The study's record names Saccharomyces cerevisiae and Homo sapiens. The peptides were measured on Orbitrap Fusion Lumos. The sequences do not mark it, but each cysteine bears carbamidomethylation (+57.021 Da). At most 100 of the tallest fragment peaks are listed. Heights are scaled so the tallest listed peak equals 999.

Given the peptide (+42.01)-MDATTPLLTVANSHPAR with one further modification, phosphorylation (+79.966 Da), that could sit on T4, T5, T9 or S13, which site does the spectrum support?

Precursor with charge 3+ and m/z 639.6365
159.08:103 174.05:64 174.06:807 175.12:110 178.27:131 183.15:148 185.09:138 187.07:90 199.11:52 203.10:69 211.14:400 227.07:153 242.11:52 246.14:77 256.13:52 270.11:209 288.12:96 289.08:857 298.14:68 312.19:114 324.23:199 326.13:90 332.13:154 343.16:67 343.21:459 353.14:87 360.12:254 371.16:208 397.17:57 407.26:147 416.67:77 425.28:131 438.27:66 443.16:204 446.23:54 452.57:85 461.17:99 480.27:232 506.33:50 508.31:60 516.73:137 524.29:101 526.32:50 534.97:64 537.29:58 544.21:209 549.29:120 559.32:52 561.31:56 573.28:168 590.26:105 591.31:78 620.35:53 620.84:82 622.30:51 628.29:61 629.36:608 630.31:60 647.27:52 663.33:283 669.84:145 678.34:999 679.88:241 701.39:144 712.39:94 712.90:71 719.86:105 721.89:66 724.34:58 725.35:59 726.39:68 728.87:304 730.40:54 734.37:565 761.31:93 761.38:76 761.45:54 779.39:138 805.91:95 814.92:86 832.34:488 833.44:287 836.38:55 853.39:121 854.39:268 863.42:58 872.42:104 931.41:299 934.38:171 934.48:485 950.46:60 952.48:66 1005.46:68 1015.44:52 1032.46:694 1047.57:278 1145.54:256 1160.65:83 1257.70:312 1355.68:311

The peptide is (+42.01)-MDATTPLLTVANS(+79.97)HPAR, with the modification on S13. Judged by y_6 at 761.31, y_7 at 832.34 and y_8 at 931.41, the fit is to S13 and not to T9. Checked against y_12 2+ at 678.34, y_7 at 832.34 and y_9 at 1032.46: S13 fits, no fit for T5. With the modification on S13 there is a fit to y_12 2+ at 678.34, y_7 at 832.34 and y_9 at 1032.46; with it on T4 there is not.

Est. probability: 0.99
Marked peaks:
  159.08 int DA-CO
  174.06 b_1
  175.12 y_1
  183.15 int PL-CO
  185.09 int TT-H2O
  187.07 int DA
  199.11 int TP
  203.10 int TT
  211.14 int PL
  270.11 int DAT-H2O
  288.12 int DAT
  289.08 b_2
  312.19 int TPL
  324.23 int PLL
  332.13 a_3
  343.21 y_3
  360.12 b_3
  416.67 y_7 2+
  425.28 int TPLL
  443.16 b_4-H2O
  461.17 b_4
  480.27 y_4
  516.73 y_9 2+
  524.29 y_10-H3PO4 2+
  544.21 b_5-H2O
  549.29 y_5-H3PO4
  573.28 y_10 2+
  629.36 y_12-H3PO4 2+
  647.27 y_5
  663.33 y_6-H3PO4
  669.84 y_12-NH3 2+
  678.34 y_12 2+
  679.88 y_13-H3PO4 2+
  719.86 y_13-H2O 2+
  728.87 y_13 2+
  730.40 y_14-H3PO4 2+
  734.37 y_7-H3PO4
  761.31 y_6
  779.39 y_14 2+
  832.34 y_7
  833.44 y_8-H3PO4
  836.38 b_15 2+
  863.42 y_16-H2O 2+
  872.42 y_16 2+
  931.41 y_8
  934.48 y_9-H3PO4
  1015.44 y_9-NH3
  1032.46 y_9
  1047.57 y_10-H3PO4
  1145.54 y_10
  1160.65 y_11-H3PO4
  1257.70 y_12-H3PO4
  1355.68 y_12